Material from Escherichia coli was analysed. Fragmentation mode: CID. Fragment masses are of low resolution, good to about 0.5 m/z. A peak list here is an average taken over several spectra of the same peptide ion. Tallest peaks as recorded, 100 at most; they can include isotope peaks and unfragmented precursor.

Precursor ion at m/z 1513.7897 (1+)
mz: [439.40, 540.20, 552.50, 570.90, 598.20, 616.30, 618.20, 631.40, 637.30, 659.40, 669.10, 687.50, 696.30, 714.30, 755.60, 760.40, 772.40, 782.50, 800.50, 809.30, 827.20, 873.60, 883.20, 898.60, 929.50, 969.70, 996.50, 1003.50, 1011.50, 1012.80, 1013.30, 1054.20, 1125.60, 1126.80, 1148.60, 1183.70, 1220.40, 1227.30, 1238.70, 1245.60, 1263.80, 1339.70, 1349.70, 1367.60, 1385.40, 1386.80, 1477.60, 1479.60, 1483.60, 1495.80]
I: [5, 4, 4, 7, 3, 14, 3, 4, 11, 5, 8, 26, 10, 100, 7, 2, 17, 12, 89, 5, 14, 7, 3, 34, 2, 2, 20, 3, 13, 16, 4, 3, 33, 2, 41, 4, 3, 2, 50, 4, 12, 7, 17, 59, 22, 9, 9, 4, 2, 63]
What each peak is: 714.30 (y6+); 800.50 (b7+); 1495.80 (precursor-H2O+); 1367.60 (b12+); 1238.70 (b11+); 1148.60 (y10+); 898.60 (y8+); 1125.60 (b10+); 687.50 (b6+); 996.50 (b9+); 772.40 (a7+); 1349.70 (b12-H2O+); 616.30 (b5+); 1011.50 (y9+); 782.50 (b7-H2O+); 1263.80 (y11+); 696.30 (y6-H2O+); 669.10 (b6-H2O+)
Best match: YSDHIALPVEIEK, probability 99%
PTMs: none
Share of listed intensity explained: 77%
Cleavages seen: 10 of 12
Source protein: Chaperone protein HtpG (htpG, P0A6Z3)
Residues: 200-212
Protein's organism: Escherichia coli